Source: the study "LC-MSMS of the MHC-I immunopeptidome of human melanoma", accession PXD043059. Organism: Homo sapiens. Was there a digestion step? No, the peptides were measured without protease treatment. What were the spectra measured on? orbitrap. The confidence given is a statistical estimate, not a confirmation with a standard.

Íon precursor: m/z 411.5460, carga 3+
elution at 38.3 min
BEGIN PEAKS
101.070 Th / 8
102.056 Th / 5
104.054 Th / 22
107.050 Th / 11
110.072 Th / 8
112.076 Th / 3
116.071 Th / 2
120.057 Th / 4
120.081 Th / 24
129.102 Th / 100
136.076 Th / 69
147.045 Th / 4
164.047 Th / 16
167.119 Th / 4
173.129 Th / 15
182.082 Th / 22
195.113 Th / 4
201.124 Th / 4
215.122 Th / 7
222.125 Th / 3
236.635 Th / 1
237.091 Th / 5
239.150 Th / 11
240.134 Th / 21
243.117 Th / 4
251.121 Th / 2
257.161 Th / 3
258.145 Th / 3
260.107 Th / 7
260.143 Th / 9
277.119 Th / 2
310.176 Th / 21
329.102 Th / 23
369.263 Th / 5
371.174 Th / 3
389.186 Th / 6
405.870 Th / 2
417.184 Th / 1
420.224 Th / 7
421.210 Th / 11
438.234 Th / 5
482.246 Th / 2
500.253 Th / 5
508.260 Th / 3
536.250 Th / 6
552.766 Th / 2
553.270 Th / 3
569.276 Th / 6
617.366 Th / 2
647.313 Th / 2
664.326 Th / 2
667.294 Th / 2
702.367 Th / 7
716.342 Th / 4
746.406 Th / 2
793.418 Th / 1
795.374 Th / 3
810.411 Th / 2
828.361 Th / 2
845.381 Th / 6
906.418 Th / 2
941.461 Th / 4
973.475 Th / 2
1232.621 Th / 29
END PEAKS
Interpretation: KMKEFMQKY 99%
PTMs: none; Calculated monoisotopic mass: 1231.6093 Da; Error: +5.5 ppm; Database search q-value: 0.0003; Observed mass: 1231.616 Da; Order not shown by the fragments: none
Annotation: 136.08 is immonium Y, 1232.62 is precursor, 120.08 is immonium F, 104.05 is immonium M, 182.08 is y1, 310.18 is y2, 421.21 is y3-NH3, 260.14 is b2, 101.07 is immonium Q, 420.22 is y3-H2O, 569.28 is y4, 845.38 is y6, 389.19 is b6-H2O++, 536.25 is internal MKEF, 438.23 is y3, 102.06 is immonium E, 500.25 is b4-NH3, 243.12 is b2-NH3, 716.34 is y5, 795.37 is b6, 828.36 is y6-NH3, 552.77 is y8++, 906.42 is b7-NH3, 647.31 is b5-NH3, 405.87 is precursor-NH3+++, 973.48 is y7